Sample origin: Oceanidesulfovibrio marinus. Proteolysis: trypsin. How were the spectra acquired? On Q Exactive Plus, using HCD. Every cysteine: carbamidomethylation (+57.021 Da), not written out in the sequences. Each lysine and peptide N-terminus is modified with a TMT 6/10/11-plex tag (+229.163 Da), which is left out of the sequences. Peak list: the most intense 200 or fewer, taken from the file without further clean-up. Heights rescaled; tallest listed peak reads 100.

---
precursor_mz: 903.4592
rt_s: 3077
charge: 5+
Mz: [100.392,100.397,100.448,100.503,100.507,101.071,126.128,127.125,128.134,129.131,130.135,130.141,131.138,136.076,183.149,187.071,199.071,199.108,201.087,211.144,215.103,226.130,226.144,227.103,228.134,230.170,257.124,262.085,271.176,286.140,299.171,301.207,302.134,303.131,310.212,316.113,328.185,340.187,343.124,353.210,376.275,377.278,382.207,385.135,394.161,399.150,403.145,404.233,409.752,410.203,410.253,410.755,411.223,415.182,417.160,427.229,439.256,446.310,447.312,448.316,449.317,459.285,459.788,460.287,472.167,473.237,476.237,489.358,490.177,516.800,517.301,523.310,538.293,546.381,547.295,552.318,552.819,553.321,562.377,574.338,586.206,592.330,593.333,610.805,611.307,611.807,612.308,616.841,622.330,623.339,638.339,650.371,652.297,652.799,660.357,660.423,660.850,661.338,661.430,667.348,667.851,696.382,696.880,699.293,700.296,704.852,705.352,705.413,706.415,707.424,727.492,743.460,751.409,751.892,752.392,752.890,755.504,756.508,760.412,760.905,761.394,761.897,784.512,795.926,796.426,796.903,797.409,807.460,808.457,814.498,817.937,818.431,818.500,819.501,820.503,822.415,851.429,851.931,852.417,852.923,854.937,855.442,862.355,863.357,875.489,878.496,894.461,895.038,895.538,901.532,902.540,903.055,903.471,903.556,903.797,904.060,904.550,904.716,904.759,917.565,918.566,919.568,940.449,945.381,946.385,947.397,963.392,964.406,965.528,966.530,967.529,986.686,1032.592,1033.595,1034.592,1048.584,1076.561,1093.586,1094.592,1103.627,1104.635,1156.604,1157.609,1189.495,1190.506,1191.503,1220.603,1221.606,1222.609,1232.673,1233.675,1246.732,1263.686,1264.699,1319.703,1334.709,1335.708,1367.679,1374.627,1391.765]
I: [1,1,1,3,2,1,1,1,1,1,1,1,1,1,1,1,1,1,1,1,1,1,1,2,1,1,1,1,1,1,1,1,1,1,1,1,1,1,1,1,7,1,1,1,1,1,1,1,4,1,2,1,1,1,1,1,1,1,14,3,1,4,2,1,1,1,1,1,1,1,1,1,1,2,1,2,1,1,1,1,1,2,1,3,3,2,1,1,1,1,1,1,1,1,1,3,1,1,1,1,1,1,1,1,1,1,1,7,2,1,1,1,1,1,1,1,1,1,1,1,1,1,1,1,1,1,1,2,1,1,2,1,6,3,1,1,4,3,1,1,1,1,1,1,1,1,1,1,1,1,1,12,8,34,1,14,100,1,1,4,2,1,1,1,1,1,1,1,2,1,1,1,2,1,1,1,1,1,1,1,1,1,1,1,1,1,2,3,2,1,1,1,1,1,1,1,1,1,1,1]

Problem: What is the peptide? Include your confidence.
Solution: ASGFLLVDAESGDTEYVNNEQNLNLAQGAGIQSAM[+15.9949]NVAK 99%

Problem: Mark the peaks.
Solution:
- y2, 447.31
- y1, 376.28
- b5, 705.41
- b6, 818.50
- b7, 917.57
- b6 13C, 819.50
- y2 13C, 448.32
- y4, 660.42
- b8, 1032.59
- b5 13C, 706.42
- y7, 965.53
- b7 13C, 918.57
- b4, 592.33
- y5, 807.46
- y3, 546.38
- tag reporter, 129.13
- int DAE, 316.11
- b10, 1232.67
- tag ion, 230.17
- y8, 1093.59
- int LVD, 328.19
- tag reporter, 130.14
- b8 13C, 1033.60
- y13-NH3^2+ 13C, 752.39
- y12^2+, 696.38
- int NLA, 299.17
- y6, 878.50
- tag reporter, 127.13
- tag reporter, 126.13
- int NL, 228.13
- y1 13C, 377.28
- b9, 1103.63
- tag reporter, 131.14
- y13-NH3^2+ 13C2, 752.89
- y7 13C, 966.53
- y4 13C, 661.43
- tag reporter, 130.14
- immonium Y, 136.08
- int AE, 201.09
- tag reporter, 128.13
- y13^2+, 760.41
- b10 13C, 1233.68
- y13-NH3^2+, 751.89
- int DA, 187.07
- b9 13C, 1104.64
- y13-H2O^2+, 751.41
- y8^2+, 547.30
- b4 13C, 593.33
- y5-CH4SO, 743.46
- y10, 1263.69
- y12^2+ 13C, 696.88
- y8 13C, 1094.59
- int AQG, 257.12
- y7-CH4SO, 901.53
- int VD, 215.10
- y8-NH3, 1076.56
- b5 13C2, 707.42
- b6 13C2, 820.50
- int VDA, 286.14
- y14^2+, 795.93
- immonium Q, 101.07
- y5 13C, 808.46
- int DAES, 403.15
- b11, 1319.70
- int NLAQ, 427.23
- y10 13C, 1264.70
- int M[+15.9949]N, 262.09
- b1, 301.21
- y2 13C2, 449.32
- y6-CH4SO, 814.50
- y14^2+ 13C, 796.43
- int TEY, 394.16
- int VDAE, 415.18
- y8-H2O^2+, 538.29
- y5^2+, 404.23
- y7 13C2, 967.53
- b7 13C2, 919.57
- b8 13C2, 1034.59
- y7-CH4SO 13C, 902.54

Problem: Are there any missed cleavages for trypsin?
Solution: None present.

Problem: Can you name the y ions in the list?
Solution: y1, y2, y3, y4, y5, y6, y7, y8, y10, y12, y13 and y14.